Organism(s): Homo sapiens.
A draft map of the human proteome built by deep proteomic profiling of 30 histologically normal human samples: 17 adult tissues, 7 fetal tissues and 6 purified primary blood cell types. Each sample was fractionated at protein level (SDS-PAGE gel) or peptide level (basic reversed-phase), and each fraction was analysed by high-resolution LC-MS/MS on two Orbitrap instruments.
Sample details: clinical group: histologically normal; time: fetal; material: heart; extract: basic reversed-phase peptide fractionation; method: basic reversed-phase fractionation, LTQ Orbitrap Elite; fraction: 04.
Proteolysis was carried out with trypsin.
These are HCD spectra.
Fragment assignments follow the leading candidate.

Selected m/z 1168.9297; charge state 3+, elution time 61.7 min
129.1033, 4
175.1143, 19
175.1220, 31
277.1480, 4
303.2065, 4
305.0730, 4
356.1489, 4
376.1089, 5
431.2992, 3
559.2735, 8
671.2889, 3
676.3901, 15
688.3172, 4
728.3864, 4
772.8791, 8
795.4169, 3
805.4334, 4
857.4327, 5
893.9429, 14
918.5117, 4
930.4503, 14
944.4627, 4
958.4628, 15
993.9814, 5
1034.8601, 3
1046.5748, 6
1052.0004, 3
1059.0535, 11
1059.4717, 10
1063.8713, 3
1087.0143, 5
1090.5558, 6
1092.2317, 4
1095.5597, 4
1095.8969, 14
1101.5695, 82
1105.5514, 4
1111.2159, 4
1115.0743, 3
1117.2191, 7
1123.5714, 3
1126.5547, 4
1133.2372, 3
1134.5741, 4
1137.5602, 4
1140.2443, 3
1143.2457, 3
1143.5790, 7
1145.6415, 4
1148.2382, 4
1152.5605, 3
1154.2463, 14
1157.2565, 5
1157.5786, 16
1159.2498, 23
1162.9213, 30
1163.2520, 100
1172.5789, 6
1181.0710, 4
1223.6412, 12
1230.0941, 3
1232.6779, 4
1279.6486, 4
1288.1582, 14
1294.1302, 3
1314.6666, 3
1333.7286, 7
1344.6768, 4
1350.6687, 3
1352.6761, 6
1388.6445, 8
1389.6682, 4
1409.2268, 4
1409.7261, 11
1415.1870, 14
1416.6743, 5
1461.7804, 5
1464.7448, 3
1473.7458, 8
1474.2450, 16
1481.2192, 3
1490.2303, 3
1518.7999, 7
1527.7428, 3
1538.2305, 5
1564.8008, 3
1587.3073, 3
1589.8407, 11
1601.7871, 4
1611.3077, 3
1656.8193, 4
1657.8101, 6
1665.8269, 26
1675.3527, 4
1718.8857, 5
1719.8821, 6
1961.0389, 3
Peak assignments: y(1) +R = 175.1220 | y(5) = 676.3901 | y(6) +E = 805.4334 | y(7) +I = 918.5117 | y(8) +Q = 1046.5748 | y(9) +V = 1145.6415 | y(10) +S = 1232.6779 | y(11) +T = 1333.7286 | y(13) +GA = 1461.7804 | y(14) +G = 1518.7999 | y(15) +A = 1589.8407 | y(15)^2+ = 795.4169 | y(16) +E = 1718.8857 | y(19)^2+ +RLE = 1059.0535 | y(20)^2+ +E = 1123.5714 | y(22)^2+ +IS = 1223.6412 | y(23)^2+ +E = 1288.1582 | y(24)^2+ +E = 1352.6761 | y(25)^2+ +L = 1409.2268 | y(26)^2+ +E = 1473.7458 | y(28)^3+ +SR = 1063.8713 | y(29)^3+ +L = 1101.5695 | b(5) = 559.2735 | b(6) +E = 688.3172 | b(8) +LE = 930.4503 | b(10) +EI = 1172.5789 | b(12) +SE = 1388.6445 | b(13)^2+ +R = 772.8791 | b(15)^2+ +LE = 893.9429 | b(16)^2+ +E = 958.4628 | b(17)^2+ +A = 993.9814 | b(23)^2+ = 1230.0941 | b(24)^2+ +Q = 1294.1302 | b(25)^2+ +I = 1350.6687 | b(26)^2+ +E = 1415.1870 | b(29)^2+ +MNK = 1601.7871 | b(30)^2+ +K = 1665.8269 | y(20)-17^2+ = 1115.0743 | y(23)-17^2+ = 1279.6486 | y(26)-18^2+ = 1464.7448 | b(6)-17 = 671.2889 | b(13)-17 = 1527.7428 | b(30)-18^2+ = 1656.8193 | precursor-18^3+ = 1162.9213 | precursor-17^3+ = 1163.2520 | y(25)^2+ isotope = 1409.7261 | y(26)^2+ isotope = 1474.2450 | y(16) isotope = 1719.8821
Top candidate: SDLSRELEEISERLEEAGGATSVQIEMNKKR 0.99
PTMs: none
Molecular formula: C144H246N44O55S
Calculated monoisotopic mass: 3503.7526 Da
Share of listed intensity explained: 68%
Backbone bonds with an ion: 24 of 30
Measured neutral mass: 3503.767 Da
Order not fixed by the main ion series: S1-D2, S4-R5, L14-E15, G19-A20, M27-K29